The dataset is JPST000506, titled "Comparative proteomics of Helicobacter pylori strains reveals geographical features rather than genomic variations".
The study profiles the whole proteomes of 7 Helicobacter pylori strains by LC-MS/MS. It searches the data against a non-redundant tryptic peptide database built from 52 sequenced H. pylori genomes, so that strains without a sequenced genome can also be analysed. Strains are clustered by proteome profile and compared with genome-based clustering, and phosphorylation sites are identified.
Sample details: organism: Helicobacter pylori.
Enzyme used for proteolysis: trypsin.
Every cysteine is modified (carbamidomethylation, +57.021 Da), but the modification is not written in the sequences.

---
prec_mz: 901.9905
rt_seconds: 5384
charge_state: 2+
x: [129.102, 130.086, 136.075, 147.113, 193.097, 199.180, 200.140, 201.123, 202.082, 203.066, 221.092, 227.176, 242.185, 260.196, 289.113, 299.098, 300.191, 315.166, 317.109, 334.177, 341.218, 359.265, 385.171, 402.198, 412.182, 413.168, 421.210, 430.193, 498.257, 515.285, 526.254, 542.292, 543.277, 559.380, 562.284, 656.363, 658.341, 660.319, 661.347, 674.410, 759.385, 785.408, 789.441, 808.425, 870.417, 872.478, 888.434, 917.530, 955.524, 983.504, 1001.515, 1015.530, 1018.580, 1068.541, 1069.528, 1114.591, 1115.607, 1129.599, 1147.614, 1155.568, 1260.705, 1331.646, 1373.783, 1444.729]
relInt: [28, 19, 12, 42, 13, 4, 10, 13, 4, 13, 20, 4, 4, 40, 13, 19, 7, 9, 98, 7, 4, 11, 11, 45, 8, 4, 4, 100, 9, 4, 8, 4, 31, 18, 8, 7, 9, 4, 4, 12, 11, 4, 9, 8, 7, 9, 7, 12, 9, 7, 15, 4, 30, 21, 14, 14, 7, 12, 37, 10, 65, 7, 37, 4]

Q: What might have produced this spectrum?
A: DSNIILETKDDSLVIK - 99%

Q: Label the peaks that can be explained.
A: 129.10 y1-H2O; 130.09 y1-NH3; 147.11 y1; 199.18 II-CO internal; 201.12 SL internal; 202.08 SN internal; 203.07 b2; 227.18 II internal; 242.19 y2-H2O; 260.20 y2; 289.11 a3; 299.10 b3-H2O; 300.19 SLV internal; 315.17 SNI internal; 317.11 b3; 341.22 NII internal; 359.27 y3; 402.20 a4; 412.18 b4-H2O; 413.17 b4-NH3; 430.19 b4; 515.29 a5; 526.25 b5-NH3; 543.28 b5; 559.38 y5; 656.36 b6; 674.41 y6; 785.41 b7; 789.44 y7; 917.53 y8; 1018.58 y9; 1129.60 y10-H2O; 1147.61 y10; 1260.71 y11; 1331.65 b12; 1373.78 y12; 1444.73 b13

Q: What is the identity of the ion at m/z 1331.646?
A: m/z 1331.646 corresponds to b12, i.e. the first 12 residues (DSNIILETKDDS), charge 1+.

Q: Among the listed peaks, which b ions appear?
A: b2, b3, b4, b5, b6, b7, b12 and b13.

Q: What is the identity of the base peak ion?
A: Assignment for m/z 430.193: b4, i.e. the first 4 residues (DSNI), charge 1+.